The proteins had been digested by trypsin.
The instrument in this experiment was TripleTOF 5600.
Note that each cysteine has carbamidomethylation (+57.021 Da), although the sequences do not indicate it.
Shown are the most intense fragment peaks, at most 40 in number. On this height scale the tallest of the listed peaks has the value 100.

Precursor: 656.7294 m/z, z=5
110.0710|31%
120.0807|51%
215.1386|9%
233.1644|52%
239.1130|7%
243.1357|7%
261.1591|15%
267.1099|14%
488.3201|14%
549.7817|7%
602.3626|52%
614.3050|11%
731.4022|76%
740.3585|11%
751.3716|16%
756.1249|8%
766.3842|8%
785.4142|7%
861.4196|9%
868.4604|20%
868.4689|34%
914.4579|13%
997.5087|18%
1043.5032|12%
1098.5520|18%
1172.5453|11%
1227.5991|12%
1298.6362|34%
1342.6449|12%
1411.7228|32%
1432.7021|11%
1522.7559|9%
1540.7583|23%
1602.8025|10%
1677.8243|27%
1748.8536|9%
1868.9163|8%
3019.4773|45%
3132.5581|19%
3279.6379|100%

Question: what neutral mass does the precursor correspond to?
Neutral mass: 3278.611 Da; formula: (m/z − 1.00728) × 5.

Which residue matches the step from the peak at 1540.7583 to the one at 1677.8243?
Here the gap is 137.0660, a match for histidine (H) with its residue mass of 137.0589.

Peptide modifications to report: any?
None to report.

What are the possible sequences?
FLEERKEELEEVAHELAETEHENTVLR [near certain, 99%]

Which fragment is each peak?
488.3201 → y4
602.3626 → y5 +N
731.4022 → y6 +E
868.4604 → y7 +H
997.5087 → y8 +E
1098.5520 → y9 +T
549.7817 → y9++
1227.5991 → y10 +E
614.3050 → y10++
1298.6362 → y11 +A
1411.7228 → y12 +L
1540.7583 → y13 +E
1677.8243 → y14 +H
1748.8536 → y15 +A
740.3585 → y19+++
3019.4773 → y25
3132.5581 → y26 +L
261.1591 → b2 +FL
1432.7021 → b11
766.3842 → b12++ +V
1602.8025 → b13 +A
1868.9163 → b15 +HE
1522.7559 → y13-H2O
914.4579 → b7-H2O
1043.5032 → b8-H2O
861.4196 → b14-H2O++
233.1644 → a2
3279.6379 → precursor
215.1386 → int. LE-CO
239.1130 → int. HE-CO
243.1357 → int. LE
267.1099 → int. HE
110.0710 → Imm-H
120.0807 → Imm-F

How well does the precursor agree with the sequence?
The expected m/z is 656.7284, making the error +1.6 ppm.

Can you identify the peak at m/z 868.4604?
Peak m/z 868.4604 -> y7: the last 7 residues (HENTVLR), charge 1+.